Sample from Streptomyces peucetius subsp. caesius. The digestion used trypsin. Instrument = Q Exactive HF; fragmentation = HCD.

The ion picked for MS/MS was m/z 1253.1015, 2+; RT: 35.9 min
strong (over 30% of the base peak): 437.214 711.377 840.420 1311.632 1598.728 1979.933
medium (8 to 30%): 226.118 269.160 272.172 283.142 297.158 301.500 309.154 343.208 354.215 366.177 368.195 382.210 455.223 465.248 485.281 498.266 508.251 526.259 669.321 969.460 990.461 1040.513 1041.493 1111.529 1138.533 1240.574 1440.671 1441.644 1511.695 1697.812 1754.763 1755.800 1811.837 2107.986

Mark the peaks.
1979.933 is y21 | 711.377 is y7 | 437.214 is b6-H2O | 1598.728 is y16 | 1311.632 is y13 | 840.420 is y8 | 297.158 is APAG internal | 1111.529 is y11 | 1040.513 is y10 | 226.118 is PAG internal | 1811.837 is y19 | 969.460 is y9 | 272.172 is y2 | 1240.574 is y12 | 508.251 is b7-H2O | 343.208 is y3 | 382.210 is PAGGV internal | 1440.671 is y14 | 1138.533 is y25++ | 990.461 is y21++ | 1511.695 is y15 | 485.281 is y5 | 498.266 is a7 | 283.142 is PAGG internal | 465.248 is PAGAPA internal | 455.223 is b6 | 1697.812 is y17 | 526.259 is b7 | 2107.986 is y23 | 309.154 is b4-H2O

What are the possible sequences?
ASAPAGAPAGGVSAEAEAAEEPEAAAPR 99%

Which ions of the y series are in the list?
y2, y3, y5, y7, y8, y9, y10, y11, y12, y13, y14, y15, y16, y17, y19, y21, y23 and y25.